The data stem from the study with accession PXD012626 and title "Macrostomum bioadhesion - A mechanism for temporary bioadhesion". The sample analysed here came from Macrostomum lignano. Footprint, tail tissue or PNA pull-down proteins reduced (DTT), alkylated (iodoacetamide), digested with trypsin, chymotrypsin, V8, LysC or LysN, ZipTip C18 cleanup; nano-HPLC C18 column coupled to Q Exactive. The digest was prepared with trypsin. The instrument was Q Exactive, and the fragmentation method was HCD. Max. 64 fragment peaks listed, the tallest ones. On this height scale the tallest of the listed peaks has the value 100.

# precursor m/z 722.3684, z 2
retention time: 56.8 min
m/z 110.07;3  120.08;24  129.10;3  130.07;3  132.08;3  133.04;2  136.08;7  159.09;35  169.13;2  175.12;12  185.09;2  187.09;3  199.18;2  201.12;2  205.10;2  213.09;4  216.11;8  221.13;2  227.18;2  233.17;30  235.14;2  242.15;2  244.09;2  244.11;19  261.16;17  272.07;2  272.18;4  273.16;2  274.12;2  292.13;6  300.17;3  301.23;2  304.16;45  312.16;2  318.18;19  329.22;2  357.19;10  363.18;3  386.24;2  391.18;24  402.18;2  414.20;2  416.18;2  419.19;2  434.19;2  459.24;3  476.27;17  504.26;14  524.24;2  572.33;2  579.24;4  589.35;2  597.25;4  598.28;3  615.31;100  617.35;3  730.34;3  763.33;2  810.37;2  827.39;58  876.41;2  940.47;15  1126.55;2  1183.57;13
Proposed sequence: IFGWLPDPVDER
Confidence: near certain
Alternative assignments: none in contention
Mods: none
Molecular formula: C68H98N16O19
Intensity explained: 85%
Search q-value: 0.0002
Residues whose order the peaks leave open: I1-F2, P8-V9
Matched peaks:
  120.08 immonium F
  159.09 immonium W
  175.12 y1
  185.09 int(PD-28)
  205.10 int(FG)
  213.09 int(PD)
  216.11 int(GW-28)
  233.17 a2
  244.11 int(GW)
  261.16 b2
  300.17 b3-18
  304.16 y2
  312.16 int(DPV)
  318.18 b3
  357.19 int(GWL)
  391.18 int(FGW)
  414.20 y7^2+
  419.19 y3
  476.27 a4
  504.26 b4
  524.24 int(PDPVD)
  589.35 a5
  598.28 y5-17
  615.31 y5
  617.35 b5
  730.34 y6
  810.37 y7-17
  827.39 y7
  940.47 y8
  1126.55 y9
  1183.57 y10